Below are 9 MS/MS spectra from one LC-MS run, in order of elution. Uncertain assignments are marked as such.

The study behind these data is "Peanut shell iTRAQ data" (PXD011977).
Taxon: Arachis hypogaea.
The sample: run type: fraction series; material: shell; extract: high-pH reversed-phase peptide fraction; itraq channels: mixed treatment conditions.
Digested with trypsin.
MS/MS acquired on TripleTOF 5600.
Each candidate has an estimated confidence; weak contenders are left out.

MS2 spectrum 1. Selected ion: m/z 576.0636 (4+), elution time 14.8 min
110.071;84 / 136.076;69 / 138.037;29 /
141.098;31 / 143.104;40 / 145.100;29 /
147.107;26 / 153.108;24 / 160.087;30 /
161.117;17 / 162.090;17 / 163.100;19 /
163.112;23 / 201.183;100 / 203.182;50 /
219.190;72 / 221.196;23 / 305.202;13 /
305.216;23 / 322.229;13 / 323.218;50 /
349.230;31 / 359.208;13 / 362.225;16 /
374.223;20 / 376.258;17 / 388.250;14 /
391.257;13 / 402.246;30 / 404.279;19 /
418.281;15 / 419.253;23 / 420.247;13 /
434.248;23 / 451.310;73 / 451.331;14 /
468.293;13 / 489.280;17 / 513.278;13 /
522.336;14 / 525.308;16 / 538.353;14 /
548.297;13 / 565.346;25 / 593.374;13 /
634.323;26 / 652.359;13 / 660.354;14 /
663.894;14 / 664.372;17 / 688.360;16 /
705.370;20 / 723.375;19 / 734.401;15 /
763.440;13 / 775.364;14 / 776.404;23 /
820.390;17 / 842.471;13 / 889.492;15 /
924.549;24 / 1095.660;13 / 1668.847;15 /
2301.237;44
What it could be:
- [iTRAQ8plex]-GVDEALDFSLEALVSK[iTRAQ8plex], probability 0.60
- none of these, probability 0.40
Peak labels: y1 at 451.310, b5 at 776.404, b4 at 705.370, b6 at 889.492, y2 at 538.353, y11^2+ at 763.440

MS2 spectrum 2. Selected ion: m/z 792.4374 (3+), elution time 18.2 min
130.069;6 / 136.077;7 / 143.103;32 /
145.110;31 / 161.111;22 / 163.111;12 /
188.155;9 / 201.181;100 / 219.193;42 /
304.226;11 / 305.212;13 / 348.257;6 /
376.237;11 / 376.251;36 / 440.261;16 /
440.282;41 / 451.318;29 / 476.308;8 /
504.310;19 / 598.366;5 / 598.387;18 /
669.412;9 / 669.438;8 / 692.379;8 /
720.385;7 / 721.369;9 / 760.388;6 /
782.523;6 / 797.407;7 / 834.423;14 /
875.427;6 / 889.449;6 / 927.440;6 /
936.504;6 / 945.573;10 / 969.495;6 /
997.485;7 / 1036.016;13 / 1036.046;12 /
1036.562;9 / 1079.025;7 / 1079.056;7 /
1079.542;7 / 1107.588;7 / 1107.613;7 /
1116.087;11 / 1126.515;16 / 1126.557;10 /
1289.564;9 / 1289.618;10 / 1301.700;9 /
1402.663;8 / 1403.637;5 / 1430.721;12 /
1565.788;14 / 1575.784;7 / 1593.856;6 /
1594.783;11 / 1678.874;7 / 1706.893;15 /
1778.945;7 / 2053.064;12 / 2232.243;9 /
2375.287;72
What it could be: no peptide assigned

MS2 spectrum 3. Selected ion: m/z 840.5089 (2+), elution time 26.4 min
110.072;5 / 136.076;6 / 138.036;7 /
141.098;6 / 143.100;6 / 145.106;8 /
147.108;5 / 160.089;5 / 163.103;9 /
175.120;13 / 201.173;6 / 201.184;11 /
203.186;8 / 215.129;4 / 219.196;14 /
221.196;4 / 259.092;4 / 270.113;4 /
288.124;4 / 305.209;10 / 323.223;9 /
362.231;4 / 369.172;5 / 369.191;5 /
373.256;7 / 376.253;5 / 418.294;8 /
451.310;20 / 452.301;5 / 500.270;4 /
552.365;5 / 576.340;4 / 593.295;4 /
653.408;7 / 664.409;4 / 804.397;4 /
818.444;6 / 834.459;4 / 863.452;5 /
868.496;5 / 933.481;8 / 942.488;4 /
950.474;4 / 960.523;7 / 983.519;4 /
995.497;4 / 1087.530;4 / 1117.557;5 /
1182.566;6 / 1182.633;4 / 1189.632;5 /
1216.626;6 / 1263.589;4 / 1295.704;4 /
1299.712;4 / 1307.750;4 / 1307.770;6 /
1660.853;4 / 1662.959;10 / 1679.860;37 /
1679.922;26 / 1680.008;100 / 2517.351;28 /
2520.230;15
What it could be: no peptide assigned

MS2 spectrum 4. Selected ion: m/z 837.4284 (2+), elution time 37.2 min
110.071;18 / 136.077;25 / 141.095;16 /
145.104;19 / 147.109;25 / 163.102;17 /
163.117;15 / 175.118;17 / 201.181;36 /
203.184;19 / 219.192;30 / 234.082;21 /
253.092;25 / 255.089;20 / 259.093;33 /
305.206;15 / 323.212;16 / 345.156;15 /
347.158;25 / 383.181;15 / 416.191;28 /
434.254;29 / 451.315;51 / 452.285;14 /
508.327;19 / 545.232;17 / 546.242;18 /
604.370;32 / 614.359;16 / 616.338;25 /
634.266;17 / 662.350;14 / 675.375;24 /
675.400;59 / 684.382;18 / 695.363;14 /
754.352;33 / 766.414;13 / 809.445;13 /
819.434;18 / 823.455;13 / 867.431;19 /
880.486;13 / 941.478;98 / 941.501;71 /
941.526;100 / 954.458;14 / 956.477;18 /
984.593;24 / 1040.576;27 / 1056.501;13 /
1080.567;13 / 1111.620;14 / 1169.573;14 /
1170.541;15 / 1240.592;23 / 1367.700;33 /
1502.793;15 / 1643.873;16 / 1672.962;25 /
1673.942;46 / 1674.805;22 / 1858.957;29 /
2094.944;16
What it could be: none found

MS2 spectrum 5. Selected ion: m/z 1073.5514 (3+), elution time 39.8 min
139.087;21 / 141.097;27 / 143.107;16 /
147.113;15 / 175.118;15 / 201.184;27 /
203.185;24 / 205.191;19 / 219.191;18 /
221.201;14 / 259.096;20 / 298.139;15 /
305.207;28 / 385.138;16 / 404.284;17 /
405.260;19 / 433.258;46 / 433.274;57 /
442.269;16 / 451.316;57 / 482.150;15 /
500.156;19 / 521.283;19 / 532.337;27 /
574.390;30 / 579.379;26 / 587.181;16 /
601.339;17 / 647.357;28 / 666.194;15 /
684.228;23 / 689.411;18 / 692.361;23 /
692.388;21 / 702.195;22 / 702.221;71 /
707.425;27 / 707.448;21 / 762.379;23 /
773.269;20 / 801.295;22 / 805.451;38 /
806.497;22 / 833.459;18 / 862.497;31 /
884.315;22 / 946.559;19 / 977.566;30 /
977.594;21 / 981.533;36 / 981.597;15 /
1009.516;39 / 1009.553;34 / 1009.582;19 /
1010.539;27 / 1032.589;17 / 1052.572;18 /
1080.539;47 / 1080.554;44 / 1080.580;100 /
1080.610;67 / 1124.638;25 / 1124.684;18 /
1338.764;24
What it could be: no reliable match

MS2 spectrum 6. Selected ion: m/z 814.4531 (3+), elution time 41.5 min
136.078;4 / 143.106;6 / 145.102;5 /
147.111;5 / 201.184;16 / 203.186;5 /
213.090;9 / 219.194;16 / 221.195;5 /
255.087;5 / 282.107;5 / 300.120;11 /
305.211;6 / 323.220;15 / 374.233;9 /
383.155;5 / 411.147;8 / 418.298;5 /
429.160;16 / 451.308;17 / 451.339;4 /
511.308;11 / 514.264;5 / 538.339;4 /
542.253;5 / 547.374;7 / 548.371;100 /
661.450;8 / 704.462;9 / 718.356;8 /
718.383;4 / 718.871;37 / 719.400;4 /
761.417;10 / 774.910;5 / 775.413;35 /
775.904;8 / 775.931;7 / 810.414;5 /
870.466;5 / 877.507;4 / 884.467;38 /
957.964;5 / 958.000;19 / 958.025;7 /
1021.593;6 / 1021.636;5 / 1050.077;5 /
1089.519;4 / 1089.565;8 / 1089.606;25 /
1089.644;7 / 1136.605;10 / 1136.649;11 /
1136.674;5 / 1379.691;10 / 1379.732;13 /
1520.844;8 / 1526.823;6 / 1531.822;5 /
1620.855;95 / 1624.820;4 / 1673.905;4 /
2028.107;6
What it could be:
- [iTRAQ8plex]-ISGC[Carbamidomethyl]PSIVSFPGNC[Carbamidomethyl]IPK[iTRAQ8plex], probability 0.15
- [iTRAQ8plex]-ISGC[Carbamidomethyl]PSIVSFPGNC[Carbamidomethyl]LPK[iTRAQ8plex], probability 0.15
- none of these, probability 0.70
Peak labels (first sequence): y2 at 548.371, b13 at 1620.855, y7 at 1089.606, y3 at 661.450, whole tag at 305.211, b1 at 418.298

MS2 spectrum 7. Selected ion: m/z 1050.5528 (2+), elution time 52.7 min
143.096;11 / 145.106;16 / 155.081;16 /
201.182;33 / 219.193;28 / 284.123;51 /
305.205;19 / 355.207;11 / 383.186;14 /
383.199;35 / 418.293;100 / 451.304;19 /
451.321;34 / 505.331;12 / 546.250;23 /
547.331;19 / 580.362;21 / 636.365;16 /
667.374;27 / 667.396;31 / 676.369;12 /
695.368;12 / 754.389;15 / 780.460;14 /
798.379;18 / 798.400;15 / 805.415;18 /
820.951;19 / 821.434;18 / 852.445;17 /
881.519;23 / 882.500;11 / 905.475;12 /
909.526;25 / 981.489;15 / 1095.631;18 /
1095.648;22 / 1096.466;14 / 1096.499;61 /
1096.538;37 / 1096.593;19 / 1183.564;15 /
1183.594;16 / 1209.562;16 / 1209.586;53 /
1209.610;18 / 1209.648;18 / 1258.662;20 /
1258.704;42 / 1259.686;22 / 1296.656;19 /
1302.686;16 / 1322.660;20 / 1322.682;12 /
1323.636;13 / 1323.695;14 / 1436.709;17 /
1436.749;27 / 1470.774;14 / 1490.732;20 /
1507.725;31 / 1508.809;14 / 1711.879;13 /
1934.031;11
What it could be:
- [iTRAQ8plex]-IERTSLWGEGSEK[iTRAQ8plex], probability 0.70
- none of these, probability 0.30
Peak labels: b1 at 418.293, y7 at 1096.538, y1 at 451.321, y3 at 667.396, y2 at 580.362, y9 at 1296.656, b2 at 547.331, y8 at 1209.648

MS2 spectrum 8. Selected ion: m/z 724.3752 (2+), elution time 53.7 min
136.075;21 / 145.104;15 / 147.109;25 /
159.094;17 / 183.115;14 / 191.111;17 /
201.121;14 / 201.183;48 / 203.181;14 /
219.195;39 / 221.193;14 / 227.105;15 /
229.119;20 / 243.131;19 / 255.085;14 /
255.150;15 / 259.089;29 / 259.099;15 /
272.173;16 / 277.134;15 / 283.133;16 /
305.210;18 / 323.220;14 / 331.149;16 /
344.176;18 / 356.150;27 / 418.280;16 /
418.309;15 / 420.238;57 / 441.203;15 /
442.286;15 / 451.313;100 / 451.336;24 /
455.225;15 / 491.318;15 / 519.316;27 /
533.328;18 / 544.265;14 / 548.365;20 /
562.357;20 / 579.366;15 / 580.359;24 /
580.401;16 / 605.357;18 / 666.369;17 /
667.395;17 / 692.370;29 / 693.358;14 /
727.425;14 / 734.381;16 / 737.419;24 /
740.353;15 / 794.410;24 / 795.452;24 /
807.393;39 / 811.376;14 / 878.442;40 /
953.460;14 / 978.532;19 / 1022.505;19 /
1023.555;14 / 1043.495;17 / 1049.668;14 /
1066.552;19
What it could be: no confident match

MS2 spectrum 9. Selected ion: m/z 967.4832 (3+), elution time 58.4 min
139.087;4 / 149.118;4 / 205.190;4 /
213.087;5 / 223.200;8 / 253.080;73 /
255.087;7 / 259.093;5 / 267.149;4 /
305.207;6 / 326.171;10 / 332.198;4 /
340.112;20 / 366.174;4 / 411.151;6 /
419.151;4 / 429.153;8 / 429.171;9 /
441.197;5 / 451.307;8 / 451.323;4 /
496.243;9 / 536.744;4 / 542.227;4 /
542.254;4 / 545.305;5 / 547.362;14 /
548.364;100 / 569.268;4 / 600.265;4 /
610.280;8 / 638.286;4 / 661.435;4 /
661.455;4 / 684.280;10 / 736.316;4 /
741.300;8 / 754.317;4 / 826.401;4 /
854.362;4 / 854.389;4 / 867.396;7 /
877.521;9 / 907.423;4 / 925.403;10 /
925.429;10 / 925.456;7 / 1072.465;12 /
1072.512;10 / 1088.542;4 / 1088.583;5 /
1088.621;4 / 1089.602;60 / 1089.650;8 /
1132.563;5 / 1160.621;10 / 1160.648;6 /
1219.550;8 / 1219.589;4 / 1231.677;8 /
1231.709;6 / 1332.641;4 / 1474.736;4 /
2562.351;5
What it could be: unassigned